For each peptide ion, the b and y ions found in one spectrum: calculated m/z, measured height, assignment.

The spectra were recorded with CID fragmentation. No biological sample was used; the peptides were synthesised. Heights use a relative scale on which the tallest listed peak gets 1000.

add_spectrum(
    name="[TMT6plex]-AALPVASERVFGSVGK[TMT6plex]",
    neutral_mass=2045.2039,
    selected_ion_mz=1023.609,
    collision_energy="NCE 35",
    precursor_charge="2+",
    mz=[301.207, 372.244, 376.276, 433.297, 485.328, 532.366, 539.832, 582.381, 604.353, 619.398, 647.869, 676.419, 681.450, 683.388, 685.903, 714.414, 752.487, 757.930, 781.449, 807.464, 823.488, 835.975, 837.991, 839.519, 873.509, 922.556, 968.561, 1078.657, 1124.662, 1207.700, 1223.731, 1294.732, 1365.769, 1370.799, 1427.821, 1464.837, 1514.853, 1561.890, 1613.921, 1670.943, 1674.974, 1746.011],
    rel=[80, 280, 80, 100, 430, 40, 60, 30, 10, 30, 10, 80, 100, 20, 20, 20, 80, 50, 190, 20, 120, 50, 50, 30, 80, 70, 160, 190, 50, 50, 40, 110, 100, 70, 50, 40, 40, 1000, 90, 90, 110, 130],
    assignment=["b1", "b2", "y1", "y2", "b3", "y3", "y8²⁺", "b4", "y9²⁺", "y4", "y10²⁺", "y5", "b5", "y11²⁺", "b11²⁺", "b12²⁺", "b6", "b13²⁺", "y13²⁺", "b14²⁺", "y6", "b15²⁺", "y14²⁺", "b7", "y15²⁺", "y7", "b8", "y8", "b9", "y9", "b10", "y10", "y11", "b11", "b12", "y12", "b13", "y13", "b14", "b15", "y14", "y15"]
)

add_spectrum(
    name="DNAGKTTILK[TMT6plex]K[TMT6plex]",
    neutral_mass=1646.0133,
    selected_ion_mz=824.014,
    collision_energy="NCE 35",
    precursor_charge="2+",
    mz=[376.276, 457.751, 486.231, 673.960, 801.410, 846.618, 1271.752, 1289.892, 1417.951],
    rel=[1000, 125, 125, 625, 375, 500, 875, 250, 375],
    assignment=["y1", "b9²⁺", "b5", "y8²⁺", "b8", "y3", "b10", "y7", "y9"]
)

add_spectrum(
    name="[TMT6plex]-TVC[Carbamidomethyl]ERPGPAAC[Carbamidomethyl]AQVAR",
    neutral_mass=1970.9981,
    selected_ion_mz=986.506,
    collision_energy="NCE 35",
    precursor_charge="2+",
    mz=[331.218, 430.286, 473.283, 544.320, 549.280, 590.317, 599.316, 627.330, 634.835, 691.852, 704.351, 714.850, 719.360, 750.368, 771.867, 775.388, 814.398, 821.401, 846.425, 863.932, 875.461, 899.451, 943.478, 1000.499, 1029.535, 1097.552, 1197.625, 1253.653, 1268.662, 1382.696, 1499.730, 1627.788, 1726.857, 1797.894],
    rel=[71, 83, 24, 36, 12, 95, 24, 167, 12, 107, 48, 60, 274, 36, 36, 48, 643, 107, 24, 333, 357, 405, 155, 36, 36, 1000, 36, 95, 36, 12, 24, 36, 60, 190],
    assignment=["b1", "b2", "y4", "y5", "y11²⁺", "b3", "b9²⁺", "y12²⁺", "b10²⁺", "y13²⁺", "y6", "b11²⁺", "b4", "b12²⁺", "y14²⁺", "y7", "b13²⁺", "y15²⁺", "y8", "b14²⁺", "b5", "b15²⁺", "y9", "y10", "b7", "y11", "b9", "y12", "b10", "y13", "b12", "b13", "b14", "b15"]
)

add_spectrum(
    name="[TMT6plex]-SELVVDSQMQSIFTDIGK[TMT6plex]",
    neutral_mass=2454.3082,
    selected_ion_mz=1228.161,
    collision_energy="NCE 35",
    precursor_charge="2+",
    mz=[376.276, 433.297, 446.245, 546.381, 559.329, 658.397, 661.408, 757.466, 762.456, 872.493, 909.524, 949.001, 959.525, 1022.608, 1070.064, 1087.583, 1109.640, 1218.624, 1237.699, 1346.682, 1368.740, 1433.714, 1496.798, 1546.798, 1583.830, 1693.867, 1698.857, 1794.915, 1797.925, 1896.994, 1909.941],
    rel=[40, 150, 270, 410, 270, 410, 100, 310, 180, 1000, 460, 20, 110, 100, 90, 210, 280, 30, 10, 230, 190, 90, 70, 110, 700, 80, 260, 30, 210, 50, 200],
    assignment=["y1", "y2", "b2", "y3", "b3", "b4", "y4", "b5", "y5", "b6", "y6", "y15²⁺", "b7", "y7", "y17²⁺", "b8", "y8", "b9", "y9", "b10", "y10", "b11", "y11", "b12", "y12", "b13", "y13", "b14", "y14", "y15", "b15"]
)

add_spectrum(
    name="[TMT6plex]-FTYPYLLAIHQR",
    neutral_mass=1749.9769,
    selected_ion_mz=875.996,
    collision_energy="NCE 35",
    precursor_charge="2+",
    mz=[303.178, 377.239, 440.236, 478.286, 553.320, 555.825, 624.358, 641.350, 687.880, 724.911, 737.442, 738.402, 788.940, 850.526, 901.466, 1013.589, 1014.550, 1110.642, 1127.634, 1198.671, 1273.705, 1311.755, 1374.753, 1448.814, 1576.873],
    rel=[10, 170, 50, 250, 40, 10, 150, 300, 20, 50, 130, 40, 110, 70, 90, 70, 170, 1000, 130, 190, 230, 150, 300, 30, 50],
    assignment=["y2", "b1", "y3", "b2", "y4", "y9²⁺", "y5", "b3", "y11²⁺", "b10²⁺", "y6", "b4", "b11²⁺", "y7", "b5", "y8", "b6", "y9", "b7", "b8", "y10", "b9", "y11", "b10", "b11"]
)

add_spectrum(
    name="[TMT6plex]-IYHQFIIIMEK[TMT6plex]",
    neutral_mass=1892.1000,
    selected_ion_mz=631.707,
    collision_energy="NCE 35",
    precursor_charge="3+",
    mz=[343.254, 375.225, 376.276, 386.221, 459.755, 488.309, 505.318, 506.318, 516.297, 561.843, 572.839, 636.359, 643.377, 694.902, 749.443, 759.423, 771.435, 775.934, 862.527, 918.503, 975.611, 1031.588, 1122.679],
    rel=[30, 20, 240, 110, 300, 10, 270, 70, 760, 20, 1000, 140, 40, 170, 240, 230, 30, 30, 130, 20, 30, 20, 10],
    assignment=["b1", "y4²⁺", "y1", "b4²⁺", "b5²⁺", "y6²⁺", "y2", "b2", "b6²⁺", "y7²⁺", "b7²⁺", "y3", "b3", "b9²⁺", "y4", "b10²⁺", "b4", "y10²⁺", "y5", "b5", "y6", "b6", "y7"]
)

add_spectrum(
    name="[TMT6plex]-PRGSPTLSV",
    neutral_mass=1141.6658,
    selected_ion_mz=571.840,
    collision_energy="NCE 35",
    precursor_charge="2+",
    mz=[205.118, 314.192, 318.202, 413.243, 469.785, 483.324, 513.301, 516.303, 540.346, 627.378, 724.430, 825.478, 938.562, 1025.594],
    rel=[70, 20, 10, 150, 570, 30, 1000, 60, 150, 50, 10, 140, 220, 30],
    assignment=["y2", "b4²⁺", "y3", "b6²⁺", "b7²⁺", "b2", "b8²⁺", "y5", "b3", "b4", "b5", "b6", "b7", "b8"]
)